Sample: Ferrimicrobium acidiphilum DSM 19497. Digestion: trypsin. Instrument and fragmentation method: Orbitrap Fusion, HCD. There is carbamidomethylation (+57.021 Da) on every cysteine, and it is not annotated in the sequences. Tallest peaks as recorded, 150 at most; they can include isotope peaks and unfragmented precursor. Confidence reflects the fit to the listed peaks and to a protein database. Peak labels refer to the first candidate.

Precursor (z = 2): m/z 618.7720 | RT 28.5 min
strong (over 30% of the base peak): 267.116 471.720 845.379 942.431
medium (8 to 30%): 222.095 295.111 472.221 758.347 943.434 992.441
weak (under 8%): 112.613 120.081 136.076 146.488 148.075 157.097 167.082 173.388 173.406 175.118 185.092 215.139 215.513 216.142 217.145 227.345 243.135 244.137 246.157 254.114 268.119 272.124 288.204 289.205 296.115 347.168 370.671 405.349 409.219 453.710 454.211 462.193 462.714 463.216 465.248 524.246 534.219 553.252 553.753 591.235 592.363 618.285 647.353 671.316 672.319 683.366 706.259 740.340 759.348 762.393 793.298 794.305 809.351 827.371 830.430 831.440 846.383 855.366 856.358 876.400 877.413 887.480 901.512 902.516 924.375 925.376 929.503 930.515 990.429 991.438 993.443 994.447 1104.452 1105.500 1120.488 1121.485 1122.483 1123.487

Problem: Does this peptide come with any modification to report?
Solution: No, nothing to report.

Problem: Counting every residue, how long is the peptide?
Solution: It contains 10 residues.

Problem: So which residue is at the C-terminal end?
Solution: R, that is, arginine.

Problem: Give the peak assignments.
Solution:
175.118 → y(1)
246.157 → y(2)
409.219 → y(3)
524.246 → y(4)
671.316 → y(5)
758.347 → y(6)
845.379 → y(7)
942.431 → y(8)
471.720 → y(8)++
1105.500 → y(9)
553.252 → y(9)++
295.111 → b(2)
740.340 → y(6)-H2O
370.671 → y(6)-H2O++
827.371 → y(7)-H2O
462.714 → y(8)-H2O++
267.116 → a(2)
157.097 → internal PS-CO
167.082 → internal PS-H2O
185.092 → internal PS
254.114 → internal PSS-H2O
272.124 → internal PSS
534.219 → internal PSSFD
120.081 → immonium F
136.076 → immonium Y
268.119 → a(2) isotope
296.115 → b(2) isotope
463.216 → y(8)-H2O++ isotope
472.221 → y(8)++ isotope
553.753 → y(9)++ isotope
672.319 → y(5) isotope
759.348 → y(6) isotope
846.383 → y(7) isotope
943.434 → y(8) isotope

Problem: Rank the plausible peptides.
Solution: MYPSSFDYAR, secure

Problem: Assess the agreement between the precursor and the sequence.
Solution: Calculated m/z 618.7713 implies an error of +1.1 ppm.